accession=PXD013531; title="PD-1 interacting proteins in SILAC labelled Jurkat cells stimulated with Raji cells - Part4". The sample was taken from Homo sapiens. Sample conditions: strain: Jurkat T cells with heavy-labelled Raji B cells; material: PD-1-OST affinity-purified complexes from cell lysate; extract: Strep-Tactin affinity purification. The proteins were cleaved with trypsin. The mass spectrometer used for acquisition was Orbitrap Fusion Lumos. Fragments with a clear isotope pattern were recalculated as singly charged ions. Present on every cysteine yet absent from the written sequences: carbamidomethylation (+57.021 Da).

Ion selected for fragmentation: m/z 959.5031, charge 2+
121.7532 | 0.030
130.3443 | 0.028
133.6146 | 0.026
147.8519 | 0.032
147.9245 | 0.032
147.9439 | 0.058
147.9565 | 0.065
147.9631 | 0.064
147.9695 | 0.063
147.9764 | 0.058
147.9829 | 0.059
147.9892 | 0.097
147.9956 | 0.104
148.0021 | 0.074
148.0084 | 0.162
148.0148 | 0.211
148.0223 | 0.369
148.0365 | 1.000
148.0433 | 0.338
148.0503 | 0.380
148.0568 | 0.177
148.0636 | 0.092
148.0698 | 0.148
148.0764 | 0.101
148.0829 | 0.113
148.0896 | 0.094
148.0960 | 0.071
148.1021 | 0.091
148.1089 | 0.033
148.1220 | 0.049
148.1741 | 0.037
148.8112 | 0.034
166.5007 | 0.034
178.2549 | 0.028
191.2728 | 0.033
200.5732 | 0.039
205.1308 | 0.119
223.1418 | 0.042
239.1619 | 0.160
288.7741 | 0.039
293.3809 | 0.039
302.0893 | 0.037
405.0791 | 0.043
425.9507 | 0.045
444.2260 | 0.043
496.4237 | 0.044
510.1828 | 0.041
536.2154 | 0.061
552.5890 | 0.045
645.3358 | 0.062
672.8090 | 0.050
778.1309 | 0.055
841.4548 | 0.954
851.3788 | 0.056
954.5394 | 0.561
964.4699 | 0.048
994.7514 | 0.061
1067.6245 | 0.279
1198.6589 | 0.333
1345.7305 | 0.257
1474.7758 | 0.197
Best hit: LAMQEFMILPVGAANFR(+10)
Estimated confidence: 90%
PTMs: a heavy SILAC label on R17
Monoisotopic mass: 1916.9880 Da
Error: +1.9 ppm
Species: Homo sapiens
Observed mass: 1916.992 Da
Stretches of unproven order: L1-Q4, P10-V11, G12-R17
Identified fragments:
m/z 444.23: b4
m/z 536.22: int(MQEF)
m/z 645.34: y6
m/z 841.45: y8
m/z 851.38: b7
m/z 954.54: y9
m/z 964.47: b8
m/z 1067.62: y10
m/z 1198.66: y11
m/z 1345.73: y12
m/z 1474.78: y13